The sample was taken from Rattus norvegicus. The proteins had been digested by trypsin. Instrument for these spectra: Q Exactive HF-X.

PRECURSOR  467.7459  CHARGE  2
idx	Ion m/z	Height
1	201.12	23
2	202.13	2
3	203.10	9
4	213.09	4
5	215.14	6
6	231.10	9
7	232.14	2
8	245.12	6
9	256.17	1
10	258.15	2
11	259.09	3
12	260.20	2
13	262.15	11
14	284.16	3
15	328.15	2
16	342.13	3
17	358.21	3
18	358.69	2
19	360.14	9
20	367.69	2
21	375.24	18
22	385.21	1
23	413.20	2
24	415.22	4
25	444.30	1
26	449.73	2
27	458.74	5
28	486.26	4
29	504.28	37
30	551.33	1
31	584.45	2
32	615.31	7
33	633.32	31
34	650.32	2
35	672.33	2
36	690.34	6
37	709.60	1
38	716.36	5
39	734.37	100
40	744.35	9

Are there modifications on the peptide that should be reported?
No, there is none to report.

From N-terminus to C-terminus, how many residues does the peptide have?
Number of residues: 8.

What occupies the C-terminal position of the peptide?
Arginine, R.

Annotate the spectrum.
262.15 is y2 +SR, 375.24 is y3 +I, 504.28 is y4 +E, 633.32 is y5 +E, 734.37 is y6 +T, 367.69 is y6 2+, 201.12 is b2 +SL, 245.12 is y2-NH3, 358.21 is y3-NH3, 486.26 is y4-H2O, 615.31 is y5-H2O, 716.36 is y6-H2O, 415.22 is y7-H2O 2+, 284.16 is b3-H2O, 413.20 is b4-H2O, 458.74 is parent-H2O 2+, 215.14 is int(LT), 231.10 is int(TE), 342.13 is int(TEE-H2O), 360.14 is int(TEE)

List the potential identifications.
1) SLTEEISR | 99%

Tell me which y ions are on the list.
y2, y3, y4, y5 and y6.

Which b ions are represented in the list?
b2.

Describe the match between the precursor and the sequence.
With a calculated m/z of 467.7456, the error comes to +0.6 ppm.